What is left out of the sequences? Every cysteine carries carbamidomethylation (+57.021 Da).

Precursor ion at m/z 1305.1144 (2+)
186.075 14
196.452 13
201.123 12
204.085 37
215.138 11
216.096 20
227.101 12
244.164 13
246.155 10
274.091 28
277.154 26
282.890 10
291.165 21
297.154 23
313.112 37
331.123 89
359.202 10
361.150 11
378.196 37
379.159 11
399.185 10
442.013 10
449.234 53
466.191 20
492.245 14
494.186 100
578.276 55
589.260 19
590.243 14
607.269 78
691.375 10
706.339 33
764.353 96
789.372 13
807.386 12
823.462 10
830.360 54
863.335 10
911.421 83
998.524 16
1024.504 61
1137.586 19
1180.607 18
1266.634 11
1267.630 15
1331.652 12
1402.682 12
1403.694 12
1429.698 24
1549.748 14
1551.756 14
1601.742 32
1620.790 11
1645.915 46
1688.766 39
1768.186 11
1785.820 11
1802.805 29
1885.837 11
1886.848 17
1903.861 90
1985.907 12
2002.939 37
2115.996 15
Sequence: DSQYLVTNSGDYEILFWEASSGK
Conf.: highly likely
Molecular formula: C117H169N27O41; Calculated mass: 2608.1969 Da; Precursor error: +6.6 ppm; Cleavages seen: 17 of 22; Order not fixed by the main ion series: D1-Q3, G10-D11, S21-K23
Ion assignments:
mz,ion
201.12,VT internal
216.10,SQ internal
277.15,YL internal
291.17,y3
313.11,b3-H2O
331.12,b3
361.15,SQY-H2O internal
378.20,y4
379.16,SQY internal
449.23,y5
466.19,a4
492.25,SQYL internal
494.19,b4
578.28,y6
589.26,b5-H2O
590.24,b5-NH3
607.27,b5
706.34,b6
764.35,y7
789.37,b7-H2O
807.39,b7
911.42,y8
1024.50,y9
1137.59,y10
1266.63,y11
1267.63,y11 isotope
1429.70,y12
1601.74,y14
1688.77,y15
1802.81,y16
1885.84,y17-H2O
1886.85,y17-NH3
1903.86,y17
1985.91,y18-NH3
2002.94,y18
2116.00,y19

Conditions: The biological material was derived from Sparus aurata. Sample conditions: material: skin mucus; treatment: hypoxia. Cleavage enzyme: trypsin. The spectra were recorded on Q Exactive.